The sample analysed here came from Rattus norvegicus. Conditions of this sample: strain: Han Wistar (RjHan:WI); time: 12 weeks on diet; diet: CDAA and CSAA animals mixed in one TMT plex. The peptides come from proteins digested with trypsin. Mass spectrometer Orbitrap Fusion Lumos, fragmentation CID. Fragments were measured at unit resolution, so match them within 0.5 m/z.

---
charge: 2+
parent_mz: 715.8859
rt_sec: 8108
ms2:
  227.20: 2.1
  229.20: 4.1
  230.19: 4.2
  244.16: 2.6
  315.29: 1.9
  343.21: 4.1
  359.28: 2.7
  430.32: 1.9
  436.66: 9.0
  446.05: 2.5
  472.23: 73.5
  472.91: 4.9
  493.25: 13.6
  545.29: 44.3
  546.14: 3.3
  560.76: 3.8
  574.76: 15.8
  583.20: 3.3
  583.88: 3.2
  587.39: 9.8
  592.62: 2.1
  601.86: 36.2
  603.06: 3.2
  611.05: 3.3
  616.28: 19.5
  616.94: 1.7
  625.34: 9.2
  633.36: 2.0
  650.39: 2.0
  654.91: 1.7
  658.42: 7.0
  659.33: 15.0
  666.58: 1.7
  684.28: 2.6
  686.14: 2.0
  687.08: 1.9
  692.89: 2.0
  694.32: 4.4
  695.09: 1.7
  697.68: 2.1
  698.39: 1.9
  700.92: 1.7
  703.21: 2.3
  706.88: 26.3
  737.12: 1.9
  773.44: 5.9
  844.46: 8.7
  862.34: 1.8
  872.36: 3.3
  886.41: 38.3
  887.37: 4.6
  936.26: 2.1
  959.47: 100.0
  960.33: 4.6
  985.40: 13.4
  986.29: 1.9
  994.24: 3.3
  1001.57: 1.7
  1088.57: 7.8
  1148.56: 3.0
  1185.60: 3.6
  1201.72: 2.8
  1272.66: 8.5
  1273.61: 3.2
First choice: (+229.16)-LSDIGEDSRPL - 99%
Mods: a TMT 6/10/11-plex tag on the N-terminus
Elemental formula: C58[13C]4H104N15[15N]O22
Calculated mass: 1429.7616 Da
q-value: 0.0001
Organism: Rattus norvegicus
Measured neutral mass: 1429.757 Da
Termini: one end was not made by the enzyme
Residues whose order the peaks leave open: G5-E6, S8-R9, P10-L11
Explained peaks: 229.20: y2 | 315.29: a1 | 343.21: b1 | 430.32: b2 | 472.23: y4 | 545.29: b3 | 546.14: b3+i | 587.39: y5 | 601.86: b9^2 | 658.42: b4 | 706.88: precursor-18^2 | 773.44: y7 | 844.46: b6 | 886.41: y8 | 887.37: y8+i | 959.47: b7 | 960.33: b7+i | 1088.57: y10 | 1185.60: b9-17